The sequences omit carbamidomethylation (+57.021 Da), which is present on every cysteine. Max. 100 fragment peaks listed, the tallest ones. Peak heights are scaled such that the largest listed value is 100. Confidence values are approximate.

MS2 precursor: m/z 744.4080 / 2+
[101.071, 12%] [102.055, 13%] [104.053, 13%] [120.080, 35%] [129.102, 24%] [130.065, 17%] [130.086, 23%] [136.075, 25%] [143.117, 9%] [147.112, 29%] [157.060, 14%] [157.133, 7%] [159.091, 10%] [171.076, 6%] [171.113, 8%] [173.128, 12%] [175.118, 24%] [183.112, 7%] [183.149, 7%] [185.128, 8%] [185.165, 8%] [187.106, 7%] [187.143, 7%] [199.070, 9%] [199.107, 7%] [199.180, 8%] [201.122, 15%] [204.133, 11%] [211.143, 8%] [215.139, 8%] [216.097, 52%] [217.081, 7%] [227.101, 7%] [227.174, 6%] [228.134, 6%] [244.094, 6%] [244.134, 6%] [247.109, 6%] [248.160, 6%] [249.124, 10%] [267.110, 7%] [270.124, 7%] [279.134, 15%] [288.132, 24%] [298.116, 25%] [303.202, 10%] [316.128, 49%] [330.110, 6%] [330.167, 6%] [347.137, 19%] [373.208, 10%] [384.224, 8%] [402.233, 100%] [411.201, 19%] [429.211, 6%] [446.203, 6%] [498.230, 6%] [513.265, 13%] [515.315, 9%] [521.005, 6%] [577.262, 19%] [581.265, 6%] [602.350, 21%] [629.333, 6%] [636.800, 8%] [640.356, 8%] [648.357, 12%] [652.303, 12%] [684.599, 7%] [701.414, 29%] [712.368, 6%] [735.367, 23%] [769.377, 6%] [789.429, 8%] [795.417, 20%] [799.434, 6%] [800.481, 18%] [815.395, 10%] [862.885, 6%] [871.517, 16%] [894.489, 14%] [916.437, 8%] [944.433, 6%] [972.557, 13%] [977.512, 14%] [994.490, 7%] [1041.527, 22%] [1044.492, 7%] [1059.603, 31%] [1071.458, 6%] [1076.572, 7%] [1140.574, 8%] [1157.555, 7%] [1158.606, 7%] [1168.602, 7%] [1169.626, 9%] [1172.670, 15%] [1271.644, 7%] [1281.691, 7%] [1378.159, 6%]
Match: EWLSTAVVSIPTGK
Confidence in the match: very strong
PTMs: none
Molecular formula: C68H110N16O21
Calculated monoisotopic mass: 1486.8031 Da
Precursor mass error: -1.1 ppm
Bonds covered: 11 of 13
Assigned peaks: {"a1": 102.06, "y1-H2O": 129.10, "y1-NH3": 130.09, "y1": 147.11, "immonium W": 159.09, "y2-NH3": 187.11, "y2": 204.13, "a2": 288.13, "b2-H2O": 298.12, "b2": 316.13, "LSTA internal": 373.21, "y4-H2O": 384.22, "y4": 402.23, "b3-H2O": 411.20, "b3": 429.21, "b4-H2O": 498.23, "y5": 515.32, "y6": 602.35, "y7": 701.41, "b7-H2O": 769.38, "y8": 800.48, "y9": 871.52, "y10": 972.56, "y11": 1059.60, "y12": 1172.67}
Further peaks fit a co-eluting peptide: TNMVM(ox)VFGEITTK, 2+, precursor 743.87. Ions: b2 216.10, y2 248.16, b3 347.14, b4 446.20, y6 648.36, y7 795.42, y8 894.49, y9 1041.53

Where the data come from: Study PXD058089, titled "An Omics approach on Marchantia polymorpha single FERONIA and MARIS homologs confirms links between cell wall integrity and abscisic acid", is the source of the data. The biological source of the sample is Marchantia polymorpha. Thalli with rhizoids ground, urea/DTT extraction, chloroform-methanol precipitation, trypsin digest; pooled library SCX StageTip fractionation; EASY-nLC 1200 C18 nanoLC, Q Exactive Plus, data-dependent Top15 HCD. Sample details: run type: fraction series; material: thallus with rhizoids; pooled conditions: Tak-1, Tak-2, Mpfer-1, Mpmri-1; extract: strong cation exchange fractionation; fraction: SCX fraction 6. Protein cleavage by trypsin. The spectra come from Q Exactive Plus, and fragmentation was by HCD.